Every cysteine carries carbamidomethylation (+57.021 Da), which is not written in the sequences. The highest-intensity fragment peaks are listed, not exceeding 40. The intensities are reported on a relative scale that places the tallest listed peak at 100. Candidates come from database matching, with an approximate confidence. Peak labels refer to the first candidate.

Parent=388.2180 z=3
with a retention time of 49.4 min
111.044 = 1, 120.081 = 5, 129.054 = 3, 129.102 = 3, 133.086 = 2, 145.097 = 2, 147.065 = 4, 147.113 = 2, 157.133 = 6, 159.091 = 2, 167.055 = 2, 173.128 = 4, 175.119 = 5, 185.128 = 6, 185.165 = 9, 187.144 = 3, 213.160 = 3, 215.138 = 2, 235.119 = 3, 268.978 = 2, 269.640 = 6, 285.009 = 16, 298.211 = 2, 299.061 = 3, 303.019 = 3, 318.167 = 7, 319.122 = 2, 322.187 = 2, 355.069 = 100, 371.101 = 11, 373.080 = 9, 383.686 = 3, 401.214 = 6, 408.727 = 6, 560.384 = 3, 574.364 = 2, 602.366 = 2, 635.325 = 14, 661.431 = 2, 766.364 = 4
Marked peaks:
175.12  y1
185.17  a2
213.16  b2
269.64  y4^2
298.21  internal LAI
318.17  y5^2
383.69  y6^2
401.21  y3
635.33  y5
766.36  y6
Best candidate: VLAIMPHPER
Confidence: 99%
PTMs: none
Error: -0.6 ppm
Share of listed intensity explained: 21%
Bonds covered: 6 of 9
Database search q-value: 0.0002
Protein match: Phosphoribosylformylglycinamidine synthase (A0A0F7SFA4)
Measured neutral mass: 1161.632 Da

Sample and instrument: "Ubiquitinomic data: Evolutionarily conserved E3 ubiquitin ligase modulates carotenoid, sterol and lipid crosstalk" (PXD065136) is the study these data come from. This sample is of Phaffia rhodozyma origin. Sample details: strain: CBS 6938; material: cells; time: 12 h culture; extract: K-ε-GG ubiquitin remnant peptide enrichment. Protease: trypsin. Fragmentation: HCD; instrument: Q Exactive HF-X.